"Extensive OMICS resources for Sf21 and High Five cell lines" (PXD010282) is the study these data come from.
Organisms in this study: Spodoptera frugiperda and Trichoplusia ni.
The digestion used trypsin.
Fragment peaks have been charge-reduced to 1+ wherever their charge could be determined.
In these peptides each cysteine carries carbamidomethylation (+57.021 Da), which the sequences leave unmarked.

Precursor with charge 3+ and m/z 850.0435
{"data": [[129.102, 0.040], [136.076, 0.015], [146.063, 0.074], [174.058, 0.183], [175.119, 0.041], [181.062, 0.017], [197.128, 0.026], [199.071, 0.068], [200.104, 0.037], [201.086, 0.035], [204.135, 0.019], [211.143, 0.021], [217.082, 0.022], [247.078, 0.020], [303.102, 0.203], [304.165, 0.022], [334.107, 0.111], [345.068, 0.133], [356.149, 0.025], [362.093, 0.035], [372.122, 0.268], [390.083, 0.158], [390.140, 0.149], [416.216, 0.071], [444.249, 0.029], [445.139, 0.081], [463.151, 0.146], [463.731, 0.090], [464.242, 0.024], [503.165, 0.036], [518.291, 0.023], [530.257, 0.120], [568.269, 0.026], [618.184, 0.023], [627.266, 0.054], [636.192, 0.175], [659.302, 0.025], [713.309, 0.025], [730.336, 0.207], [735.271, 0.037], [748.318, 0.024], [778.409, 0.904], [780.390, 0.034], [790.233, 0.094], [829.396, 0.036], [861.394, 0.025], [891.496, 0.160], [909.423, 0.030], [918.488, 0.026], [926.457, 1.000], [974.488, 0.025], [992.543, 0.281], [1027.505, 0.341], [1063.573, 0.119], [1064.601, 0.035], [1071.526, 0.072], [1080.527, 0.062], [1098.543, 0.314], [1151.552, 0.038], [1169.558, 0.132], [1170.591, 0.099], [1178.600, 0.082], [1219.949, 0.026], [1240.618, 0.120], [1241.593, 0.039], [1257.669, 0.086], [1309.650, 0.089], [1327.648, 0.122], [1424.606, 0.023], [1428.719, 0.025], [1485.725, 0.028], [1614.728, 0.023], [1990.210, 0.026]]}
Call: (ac)-MESMDVAQEGTSAAATPVAENGPDK, probability 99%
Formula: C103H166N28O43S2
Mass error: -0.7 ppm
Matched intensity: 59%
Cleavages seen: 17 of 24
Protein: type I protein arginine methyltransferase (LOC113492473, A0A7E5VBR4)
Residues: 1-25
Observed mass: 2547.109 Da
Order not fixed by the main ion series: M4-D5, A7-E9, G22-K25
Identified fragments: 129.102 is y1-H2O, 146.063 is a1, 174.058 is b1, 197.128 is internal PV, 199.071 is internal ES-H2O, 200.104 is internal AQ, 201.086 is internal AE, 217.082 is internal ES, 303.102 is b2, 334.107 is internal SMD, 372.122 is b3-H2O, 390.140 is b3, 416.216 is y4, 463.151 is internal ESMD, 463.731 is y9^2+, 503.165 is b4-H2O, 530.257 is y5, 568.269 is internal PVAENG, 618.184 is b5-H2O, 636.192 is b5, 659.302 is y6, 713.309 is y7-NH3, 730.336 is y7, 735.271 is b6, 829.396 is y8, 909.423 is y9-NH3, 926.457 is y9, 1027.505 is y10, 1080.527 is y11-H2O, 1098.543 is y11, 1151.552 is y12-H2O, 1240.618 is y13, 1309.650 is y14-H2O, 1327.648 is y14, 1428.719 is y15, 1485.725 is y16